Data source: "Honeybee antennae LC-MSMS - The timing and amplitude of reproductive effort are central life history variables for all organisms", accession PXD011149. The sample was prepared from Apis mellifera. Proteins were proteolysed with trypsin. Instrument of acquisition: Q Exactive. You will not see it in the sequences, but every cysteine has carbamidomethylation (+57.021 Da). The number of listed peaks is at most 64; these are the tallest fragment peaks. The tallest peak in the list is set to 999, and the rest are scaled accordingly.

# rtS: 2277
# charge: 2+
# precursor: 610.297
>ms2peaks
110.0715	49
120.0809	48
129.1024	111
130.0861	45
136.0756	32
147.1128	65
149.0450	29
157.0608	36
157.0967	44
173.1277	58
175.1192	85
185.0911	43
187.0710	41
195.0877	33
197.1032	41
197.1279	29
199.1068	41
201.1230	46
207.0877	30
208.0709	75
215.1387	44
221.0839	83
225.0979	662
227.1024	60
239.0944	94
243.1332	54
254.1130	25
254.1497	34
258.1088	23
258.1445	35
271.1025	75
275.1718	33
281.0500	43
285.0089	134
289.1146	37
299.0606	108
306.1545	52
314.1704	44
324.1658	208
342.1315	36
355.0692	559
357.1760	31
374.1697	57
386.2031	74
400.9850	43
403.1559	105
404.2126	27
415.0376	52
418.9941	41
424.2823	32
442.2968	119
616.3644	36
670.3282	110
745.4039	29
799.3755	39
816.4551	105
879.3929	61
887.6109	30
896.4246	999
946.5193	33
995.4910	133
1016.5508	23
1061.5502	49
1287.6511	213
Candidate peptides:
1. SHVPEFFSNR | 99%
Molecular formula: C55H78N16O16 | Calculated monoisotopic mass: 1218.5782 Da | Explained intensity: 46% | Protein's organism: Apis mellifera
Peak labels: 175.1192: y1+ +R, 670.3282: y5+, 799.3755: y6+ +E, 896.4246: y7+ +P, 995.4910: y8+ +V, 225.0979: b2+ +SH, 324.1658: b3+ +V, 879.3929: y7-NH3+, 207.0877: b2-H2O+, 306.1545: b3-H2O+, 197.1032: a2+, 197.1279: VP internal, 199.1068: PE-CO internal, 227.1024: PE internal, 374.1697: PEF internal, 110.0715: immonium H, 120.0809: immonium F